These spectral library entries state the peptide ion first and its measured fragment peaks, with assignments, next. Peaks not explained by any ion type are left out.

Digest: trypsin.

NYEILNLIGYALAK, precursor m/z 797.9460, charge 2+
129.102 121 y1-H2O
136.076 356 immonium Y
147.113 144 y1
200.139 134 y2-H2O
218.150 166 y2
250.118 825 a2
261.085 152 b2-NH3
278.114 731 b2
407.157 999 b3
622.353 533 y6
962.558 208 y9
1075.656 332 y10
ID confidence: 99%